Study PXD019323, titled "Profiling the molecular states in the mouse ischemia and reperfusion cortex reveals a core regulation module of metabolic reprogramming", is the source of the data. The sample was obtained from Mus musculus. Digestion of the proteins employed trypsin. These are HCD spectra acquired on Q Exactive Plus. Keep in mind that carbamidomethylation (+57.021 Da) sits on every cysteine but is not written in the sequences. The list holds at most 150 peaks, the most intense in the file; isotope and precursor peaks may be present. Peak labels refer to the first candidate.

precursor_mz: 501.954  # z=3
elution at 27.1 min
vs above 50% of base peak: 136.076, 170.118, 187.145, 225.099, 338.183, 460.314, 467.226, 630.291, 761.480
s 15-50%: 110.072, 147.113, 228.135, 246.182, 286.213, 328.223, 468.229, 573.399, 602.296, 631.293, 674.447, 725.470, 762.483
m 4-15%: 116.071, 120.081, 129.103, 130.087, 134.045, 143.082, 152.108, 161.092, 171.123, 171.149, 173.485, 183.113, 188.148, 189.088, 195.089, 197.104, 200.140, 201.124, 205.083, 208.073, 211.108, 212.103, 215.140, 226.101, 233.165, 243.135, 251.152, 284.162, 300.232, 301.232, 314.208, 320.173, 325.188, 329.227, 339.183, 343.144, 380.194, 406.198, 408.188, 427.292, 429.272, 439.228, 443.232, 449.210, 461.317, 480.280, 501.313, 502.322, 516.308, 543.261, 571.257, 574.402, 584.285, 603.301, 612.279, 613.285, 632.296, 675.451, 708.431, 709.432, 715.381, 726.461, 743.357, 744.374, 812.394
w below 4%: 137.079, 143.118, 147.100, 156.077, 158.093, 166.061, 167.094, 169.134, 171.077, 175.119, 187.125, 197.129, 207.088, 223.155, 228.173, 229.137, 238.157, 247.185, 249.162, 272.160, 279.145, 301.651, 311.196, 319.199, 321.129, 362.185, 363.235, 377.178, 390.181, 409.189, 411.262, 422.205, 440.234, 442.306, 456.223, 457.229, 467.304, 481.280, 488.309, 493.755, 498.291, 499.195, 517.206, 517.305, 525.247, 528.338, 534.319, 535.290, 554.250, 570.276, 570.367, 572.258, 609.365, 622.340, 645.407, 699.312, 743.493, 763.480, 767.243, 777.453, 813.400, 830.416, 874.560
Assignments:
m/z 110.072: imm(H)
m/z 129.103: y1-H2O
m/z 130.087: y1-NH3
m/z 136.076: imm(Y)
m/z 137.079: imm(Y) M+1
m/z 147.113: y1
m/z 161.092: internal ST-CO
m/z 171.077: internal ST-H2O
m/z 183.113: internal LS-H2O
m/z 187.145: internal TL-CO
m/z 188.148: internal TL-CO M+1
m/z 189.088: internal ST
m/z 197.104: a2
m/z 197.129: internal TL-H2O
m/z 201.124: internal LS
m/z 207.088: b2-H2O
m/z 215.140: internal TL
m/z 223.155: internal HL-CO
m/z 225.099: b2
m/z 226.101: b2 M+1
m/z 228.173: y2-H2O
m/z 243.135: internal LE
m/z 246.182: y2
m/z 247.185: y2 M+1
m/z 251.152: internal HL
m/z 286.213: internal K[hydroxyisobutyryl]V-CO
m/z 300.232: internal LK[hydroxyisobutyryl]-CO
m/z 314.208: internal K[hydroxyisobutyryl]V
m/z 320.173: b3-H2O
m/z 328.223: internal LK[hydroxyisobutyryl]
m/z 329.227: internal LK[hydroxyisobutyryl] M+1
m/z 338.183: b3
m/z 339.183: b3 M+1
m/z 362.185: internal HLE-H2O
m/z 380.194: internal HLE
m/z 406.198: internal LEY
m/z 427.292: internal LK[hydroxyisobutyryl]V
m/z 429.272: y7-NH3^2+
m/z 439.228: a4
m/z 440.234: a4 M+1
m/z 442.306: y3-H2O
m/z 460.314: y3
m/z 461.317: y3 M+1
m/z 467.226: b4
m/z 468.229: b4 M+1
m/z 516.308: internal STLK[hydroxyisobutyryl]
m/z 528.338: internal TLK[hydroxyisobutyryl]V
m/z 543.261: internal HLEY
m/z 573.399: y4
m/z 574.402: y4 M+1
m/z 602.296: a5
m/z 603.301: a5 M+1
m/z 612.279: b5-H2O
m/z 613.285: b5-H2O M+1
m/z 630.291: b5
m/z 631.293: b5 M+1
m/z 632.296: b5 M+2
m/z 674.447: y5
m/z 675.451: y5 M+1
m/z 761.480: y6
m/z 762.483: y6 M+1
m/z 763.480: y6 M+2
m/z 812.394: b7-H2O
m/z 813.400: b7-H2O M+1
m/z 874.560: y7
Call: SHLEYLSTLK[hydroxyisobutyryl]VK
Estimated probability: 90%
Other possibilities: nothing close
Modified residues: hydroxyisobutyrylation on K10
Calculated mass: 1502.8344 Da
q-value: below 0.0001
From protein: Amino acid transporter heavy chain SLC3A2 (Slc3a2, P10852)
Position in protein: 139-150
Species: Mus musculus
Observed mass: 1502.840 Da
Residues the ladder does not order: S1-H2